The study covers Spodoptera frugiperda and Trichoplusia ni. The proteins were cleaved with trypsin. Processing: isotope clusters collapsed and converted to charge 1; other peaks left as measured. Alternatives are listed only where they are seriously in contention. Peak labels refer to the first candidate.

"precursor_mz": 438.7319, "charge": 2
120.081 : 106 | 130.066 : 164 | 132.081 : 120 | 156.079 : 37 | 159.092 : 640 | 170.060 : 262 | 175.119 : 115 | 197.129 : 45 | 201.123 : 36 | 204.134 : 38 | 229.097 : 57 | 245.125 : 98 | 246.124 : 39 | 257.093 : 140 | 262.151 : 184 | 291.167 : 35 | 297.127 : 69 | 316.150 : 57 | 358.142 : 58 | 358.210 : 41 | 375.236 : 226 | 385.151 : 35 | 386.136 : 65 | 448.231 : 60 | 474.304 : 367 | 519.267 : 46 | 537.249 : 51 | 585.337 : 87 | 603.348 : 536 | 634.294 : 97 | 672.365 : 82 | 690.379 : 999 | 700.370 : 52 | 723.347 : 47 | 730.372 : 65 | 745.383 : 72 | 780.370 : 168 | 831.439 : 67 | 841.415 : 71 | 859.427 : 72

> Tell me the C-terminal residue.
Residue: arginine (R).

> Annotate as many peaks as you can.
  159.092 imm. W
  175.119 y1
  201.123 int. IS
  245.125 y2-NH3
  246.124 a2
  262.151 y2
  316.150 int. SEV
  358.210 y3-NH3
  375.236 y3
  385.151 b3-H2O
  474.304 y4
  585.337 y5-H2O
  603.348 y5
  672.365 y6-H2O
  690.379 y6

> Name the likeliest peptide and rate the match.
#1 WSEVISR, probability 0.99

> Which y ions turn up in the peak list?
y1, y2, y3, y4, y5 and y6.

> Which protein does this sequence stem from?
Dedicator of cytokinesis protein 3 isoform X1 (LOC118262119, A0A9R0CTU7, Spodoptera frugiperda), residues 1497 to 1503; the same sequence is also encoded elsewhere (other genes: 3).

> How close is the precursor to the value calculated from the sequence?
Using the theoretical m/z of 438.7323, one obtains an error of -1.0 ppm.

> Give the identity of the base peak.
The ion observed at m/z 690.379 is y6. It represents the last 6 residues (SEVISR), charge 1+.